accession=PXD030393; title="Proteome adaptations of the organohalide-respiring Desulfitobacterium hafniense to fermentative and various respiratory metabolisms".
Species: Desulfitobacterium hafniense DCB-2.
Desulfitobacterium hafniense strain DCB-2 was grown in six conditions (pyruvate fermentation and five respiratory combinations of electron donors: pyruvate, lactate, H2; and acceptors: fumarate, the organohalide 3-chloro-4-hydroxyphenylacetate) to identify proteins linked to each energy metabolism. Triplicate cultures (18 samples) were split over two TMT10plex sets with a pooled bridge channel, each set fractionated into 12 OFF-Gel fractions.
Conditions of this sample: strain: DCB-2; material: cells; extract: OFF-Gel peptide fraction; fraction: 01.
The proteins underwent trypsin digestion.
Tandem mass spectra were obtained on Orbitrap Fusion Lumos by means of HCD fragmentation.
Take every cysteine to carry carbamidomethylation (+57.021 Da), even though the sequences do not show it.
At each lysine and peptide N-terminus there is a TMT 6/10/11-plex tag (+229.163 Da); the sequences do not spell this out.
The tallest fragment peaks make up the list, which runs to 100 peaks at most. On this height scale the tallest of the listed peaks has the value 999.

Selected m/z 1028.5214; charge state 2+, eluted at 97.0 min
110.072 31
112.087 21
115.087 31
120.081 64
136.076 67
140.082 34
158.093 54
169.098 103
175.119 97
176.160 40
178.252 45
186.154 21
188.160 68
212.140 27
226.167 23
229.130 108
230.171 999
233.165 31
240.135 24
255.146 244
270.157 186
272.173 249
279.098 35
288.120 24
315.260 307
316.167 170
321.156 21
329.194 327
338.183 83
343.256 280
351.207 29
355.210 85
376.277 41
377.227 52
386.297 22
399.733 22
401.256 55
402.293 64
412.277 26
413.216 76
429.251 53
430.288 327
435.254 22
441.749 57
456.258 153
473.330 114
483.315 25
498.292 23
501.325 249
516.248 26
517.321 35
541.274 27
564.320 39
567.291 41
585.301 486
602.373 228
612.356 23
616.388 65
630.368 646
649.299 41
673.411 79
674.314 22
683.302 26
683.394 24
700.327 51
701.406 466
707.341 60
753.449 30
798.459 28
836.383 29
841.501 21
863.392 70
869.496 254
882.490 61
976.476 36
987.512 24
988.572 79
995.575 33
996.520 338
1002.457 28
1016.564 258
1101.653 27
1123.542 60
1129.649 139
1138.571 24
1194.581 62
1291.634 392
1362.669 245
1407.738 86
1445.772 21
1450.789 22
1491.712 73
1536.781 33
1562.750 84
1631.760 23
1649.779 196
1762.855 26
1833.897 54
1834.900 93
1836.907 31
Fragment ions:
175.119,y1 +R
272.173,y2 +P
649.299,y5 +ETM[+15.9949]
343.256,b1 +I
430.288,b2 +S
501.325,b3 +A
630.368,b4 +E
701.406,b5 +A
798.459,b6 +P
869.496,b7 +A
1016.564,b8 +F
1129.649,b9 +I
1407.738,b11 +YD
1536.781,b12 +E
158.093,y1-NH3
255.146,y2-NH3
355.210,y3-CH4SO
456.258,y4-CH4SO
585.301,y5-CH4SO
700.327,y6-CH4SO
863.392,y7-CH4SO
976.476,y8-CH4SO
1123.542,y9-CH4SO
1194.581,y10-CH4SO
1291.634,y11-CH4SO
1362.669,y12-CH4SO
1491.712,y13-CH4SO
1562.750,y14-CH4SO
1649.779,y15-CH4SO
412.277,b2-H2O
483.315,b3-H2O
612.356,b4-H2O
683.394,b5-H2O
315.260,a1
402.293,a2
473.330,a3
602.373,a4
673.411,a5
841.501,a7
988.572,a8
1101.653,a9
996.520,prec-CH4SO++
240.135,internal APA
288.120,internal SAE
316.167,internal PAF
429.251,internal PAFI
707.341,internal PAFIYD
112.087,immonium R-NH3
120.081,immonium F
136.076,immonium Y
230.171,tag ion
Candidate peptides:
- ISAEAPAFIYDETM[+15.9949]PR [0.99]
Modified residues: oxidation on M14 | Formula: C89[13C]4H143N20[15N]O29S | Share of listed intensity explained: 78% | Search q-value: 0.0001 | Source protein: Ribosomal protein uS12 methylthiotransferase RimO (rimO, Q24W37) | Residues: 127-142 | Neutral mass: 2055.028 Da | Order not fixed by the main ion series: Y10-D11, T13-M14